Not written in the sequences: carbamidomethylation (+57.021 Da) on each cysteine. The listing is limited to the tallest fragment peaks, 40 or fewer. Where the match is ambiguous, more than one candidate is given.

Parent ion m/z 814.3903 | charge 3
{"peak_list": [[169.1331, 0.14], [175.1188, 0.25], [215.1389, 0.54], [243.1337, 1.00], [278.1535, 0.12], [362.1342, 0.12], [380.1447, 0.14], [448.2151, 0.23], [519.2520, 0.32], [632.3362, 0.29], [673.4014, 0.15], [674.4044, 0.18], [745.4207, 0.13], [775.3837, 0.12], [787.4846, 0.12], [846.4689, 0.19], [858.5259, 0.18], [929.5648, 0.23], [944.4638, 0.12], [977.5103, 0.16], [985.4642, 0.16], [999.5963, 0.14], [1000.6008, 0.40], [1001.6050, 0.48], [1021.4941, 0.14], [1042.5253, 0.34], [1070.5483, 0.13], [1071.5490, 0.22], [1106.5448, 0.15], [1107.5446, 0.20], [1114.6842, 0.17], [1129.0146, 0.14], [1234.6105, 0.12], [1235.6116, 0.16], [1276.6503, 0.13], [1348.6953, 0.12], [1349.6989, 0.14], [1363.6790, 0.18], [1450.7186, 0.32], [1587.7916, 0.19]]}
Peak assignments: 175.1188 = y1, 775.3837 = y6, 985.4642 = y17^2, 1070.5483 = b11, 1129.0146 = y20^2
Ranking:
1) ALTDAGNNVLTVTMQDCNNVIR with a sodium ion in place of a proton (+21.982 Da); the site is not settled: 0.40
2) anything else: 0.60

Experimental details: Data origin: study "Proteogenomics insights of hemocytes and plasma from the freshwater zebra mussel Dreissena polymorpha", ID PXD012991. Sample origin: Dreissena polymorpha. Protein digestion was performed with trypsin. Instrument used: Q Exactive.